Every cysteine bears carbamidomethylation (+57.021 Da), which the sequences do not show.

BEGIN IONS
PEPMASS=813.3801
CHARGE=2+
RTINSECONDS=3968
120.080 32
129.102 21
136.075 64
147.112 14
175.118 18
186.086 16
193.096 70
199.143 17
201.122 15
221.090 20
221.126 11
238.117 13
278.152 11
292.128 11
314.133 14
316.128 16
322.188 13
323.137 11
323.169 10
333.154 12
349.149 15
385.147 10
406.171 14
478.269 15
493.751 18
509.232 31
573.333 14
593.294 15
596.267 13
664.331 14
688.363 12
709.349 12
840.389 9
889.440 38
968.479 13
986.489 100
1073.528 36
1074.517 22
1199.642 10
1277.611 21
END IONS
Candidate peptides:
1. GYQGFSPPQADSLMK | 99%
Modified residues: none
Theoretical neutral mass: 1624.7555 Da
Explained intensity: 76%
Backbone bonds with an ion: 11 of 14
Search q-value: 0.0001
Protein: 2-oxoadipate dioxygenase/decarboxylase (NITMOv2_4410, A0A0K2GIL1)
Taxon: Nitrospira moscoviensis
Order taken from the database: G1-Y2, P8-Q9, S12-L13
Fragment assignments:
Imm-F	120.080
y1-H2O	129.102
Imm-Y	136.075
y1	147.112
QG internal	186.086
a2	193.096
SL internal	201.122
b2	221.090
y2	278.152
YQ internal	292.128
PPQ internal	323.169
QGF internal	333.154
b3	349.149
b4	406.171
y4	478.269
y9^2	493.751
PPQAD internal	509.232
y5	593.294
PPQADS internal	596.267
y6	664.331
y8	889.440
y9-H2O	968.479
y9	986.489
y10	1073.528
y12	1277.611

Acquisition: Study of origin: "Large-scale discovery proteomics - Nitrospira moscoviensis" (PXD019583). Material from Nitrospira moscoviensis was analysed. Sample conditions: run type: fraction series; strain: M-1; genome: NZ_CP011801.1; material: cells; medium: NOB mineral salts medium with nitrite; setting: membrane bioreactor, steady state; extract: soluble protein fraction, high pH reversed-phase fractionated; fraction: high pH fraction 4. The digestion used trypsin. Acquisition instrument: Q Exactive.